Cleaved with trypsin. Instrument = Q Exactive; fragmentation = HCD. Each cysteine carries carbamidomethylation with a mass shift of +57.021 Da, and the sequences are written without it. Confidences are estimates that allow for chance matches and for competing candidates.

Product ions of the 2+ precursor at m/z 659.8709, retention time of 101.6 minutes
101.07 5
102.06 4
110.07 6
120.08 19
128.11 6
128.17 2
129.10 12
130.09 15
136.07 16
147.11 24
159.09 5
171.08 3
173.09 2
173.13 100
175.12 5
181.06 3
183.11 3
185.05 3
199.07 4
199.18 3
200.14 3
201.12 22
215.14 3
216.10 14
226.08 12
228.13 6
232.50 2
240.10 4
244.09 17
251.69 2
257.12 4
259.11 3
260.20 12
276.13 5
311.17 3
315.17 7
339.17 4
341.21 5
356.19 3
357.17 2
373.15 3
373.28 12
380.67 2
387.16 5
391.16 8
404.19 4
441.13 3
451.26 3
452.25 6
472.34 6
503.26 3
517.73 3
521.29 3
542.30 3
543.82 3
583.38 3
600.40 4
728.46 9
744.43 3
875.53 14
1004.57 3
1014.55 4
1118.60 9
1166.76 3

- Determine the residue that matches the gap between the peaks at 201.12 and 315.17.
  The separation is 114.05, consistent with asparagine (N) at residue mass 114.04.

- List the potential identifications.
  SLNEFQQVLIK, probability 99%

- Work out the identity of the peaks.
  101.07 [immonium Q]; 102.06 [immonium E]; 120.08 [immonium F]; 129.10 [y1-18]; 130.09 [y1-17]; 147.11 [y1]; 173.13 [a2]; 183.11 [b2-18]; 200.14 [internal LN-28]; 201.12 [b2]; 216.10 [internal NE-28]; 226.08 [internal NE-18]; 228.13 [internal LN]; 244.09 [internal NE]; 257.12 [internal QQ]; 260.20 [y2]; 276.13 [internal FQ]; 315.17 [b3]; 341.21 [internal QVL]; 356.19 [internal QQV]; 373.15 [internal NEF-18]; 373.28 [y3]; 391.16 [internal NEF]; 404.19 [internal FQQ]; 472.34 [y4]; 503.26 [internal FQQV]; 583.38 [y5-17]; 600.40 [y5]; 728.46 [y6]; 875.53 [y7]; 1004.57 [y8]

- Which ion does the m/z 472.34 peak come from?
  The identity of the m/z 472.34 peak is y4: the last 4 residues (VLIK), charge 1+.

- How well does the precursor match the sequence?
  The error is -1.5 ppm relative to the theoretical m/z of 659.8719.

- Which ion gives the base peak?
  That's a2 at m/z 173.13, in other words the first 2 residues (SL), charge 1+, minus CO.